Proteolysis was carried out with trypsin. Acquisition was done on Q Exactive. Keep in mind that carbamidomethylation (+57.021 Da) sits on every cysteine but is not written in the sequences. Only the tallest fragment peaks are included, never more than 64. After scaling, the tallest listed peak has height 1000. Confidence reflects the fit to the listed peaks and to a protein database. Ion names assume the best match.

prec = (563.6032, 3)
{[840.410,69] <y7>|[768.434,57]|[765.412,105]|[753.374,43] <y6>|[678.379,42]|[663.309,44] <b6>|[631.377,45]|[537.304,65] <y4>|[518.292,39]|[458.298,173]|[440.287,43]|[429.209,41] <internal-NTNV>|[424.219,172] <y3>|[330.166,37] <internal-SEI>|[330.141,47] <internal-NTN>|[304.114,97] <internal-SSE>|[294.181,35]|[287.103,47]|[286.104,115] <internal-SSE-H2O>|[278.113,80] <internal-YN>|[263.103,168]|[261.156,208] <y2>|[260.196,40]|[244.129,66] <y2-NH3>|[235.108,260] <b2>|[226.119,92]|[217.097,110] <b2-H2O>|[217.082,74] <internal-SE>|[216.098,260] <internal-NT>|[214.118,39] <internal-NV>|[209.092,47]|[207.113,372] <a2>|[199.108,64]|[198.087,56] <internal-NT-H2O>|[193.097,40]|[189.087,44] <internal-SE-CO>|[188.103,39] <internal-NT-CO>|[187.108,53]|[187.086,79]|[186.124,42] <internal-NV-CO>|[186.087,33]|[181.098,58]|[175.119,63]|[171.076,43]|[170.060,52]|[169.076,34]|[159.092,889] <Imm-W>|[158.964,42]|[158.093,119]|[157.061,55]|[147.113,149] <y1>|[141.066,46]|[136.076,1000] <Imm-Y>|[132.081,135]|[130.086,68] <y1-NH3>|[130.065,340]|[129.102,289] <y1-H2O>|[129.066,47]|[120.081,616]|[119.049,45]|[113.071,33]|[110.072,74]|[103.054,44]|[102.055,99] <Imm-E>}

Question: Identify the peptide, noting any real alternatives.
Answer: AYNTNVWSSEIYNK (high)

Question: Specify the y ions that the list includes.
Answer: y1, y2, y3, y4, y6 and y7.

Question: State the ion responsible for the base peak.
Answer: m/z 136.076 is labelled Imm-Y, which refers to the immonium ion of tyrosine.